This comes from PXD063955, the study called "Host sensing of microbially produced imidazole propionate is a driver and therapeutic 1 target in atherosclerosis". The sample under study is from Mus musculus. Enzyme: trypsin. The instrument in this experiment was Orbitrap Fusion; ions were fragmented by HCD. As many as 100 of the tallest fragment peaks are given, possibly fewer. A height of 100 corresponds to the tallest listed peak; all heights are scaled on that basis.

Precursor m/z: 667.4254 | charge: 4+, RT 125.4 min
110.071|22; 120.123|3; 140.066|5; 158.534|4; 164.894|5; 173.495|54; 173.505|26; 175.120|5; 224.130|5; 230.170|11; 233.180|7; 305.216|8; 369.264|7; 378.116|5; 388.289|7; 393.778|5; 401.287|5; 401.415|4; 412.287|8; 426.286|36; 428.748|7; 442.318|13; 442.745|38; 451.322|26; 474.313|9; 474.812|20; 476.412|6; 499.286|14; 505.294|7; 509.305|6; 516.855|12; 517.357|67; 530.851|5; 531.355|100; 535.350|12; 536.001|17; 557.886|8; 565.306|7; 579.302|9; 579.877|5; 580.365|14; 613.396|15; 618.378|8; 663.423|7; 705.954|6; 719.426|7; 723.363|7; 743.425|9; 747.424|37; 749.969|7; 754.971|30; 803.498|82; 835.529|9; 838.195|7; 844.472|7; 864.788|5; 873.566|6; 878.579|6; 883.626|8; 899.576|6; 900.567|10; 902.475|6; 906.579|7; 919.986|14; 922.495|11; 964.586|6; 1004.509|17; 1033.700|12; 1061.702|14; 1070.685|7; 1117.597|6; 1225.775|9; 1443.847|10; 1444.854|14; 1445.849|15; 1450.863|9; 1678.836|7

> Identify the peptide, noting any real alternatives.
[TMTpro]-K[TMTpro]NPLPPSVGVADK[TMTpro]K[TMTpro]
Assignment confidence: 0.99

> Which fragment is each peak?
305.22 cleaved tag, 369.26 b1^2, 426.29 b2^2, 442.32 y2^2, 451.32 y1, 474.81 b3^2, 531.36 b4^2, 535.35 y4^2, 536.00 y10^3, 579.88 b5^2, 613.40 y6^2, 749.97 b9^2, 754.97 y9^2, 803.50 y10^2, 883.63 y2, 1033.70 a4, 1061.70 b4, 1225.78 y6
Apparently also in the isolation window: [TMTpro]-EALEHLC[Carbamidomethyl]TYEK[TMTpro], 3+, precursor 667.69. Ions: 505.29 b2, 580.37 y2, 618.38 b3, 743.43 y3, 747.42 b4, 1004.51 y5, 1117.60 y6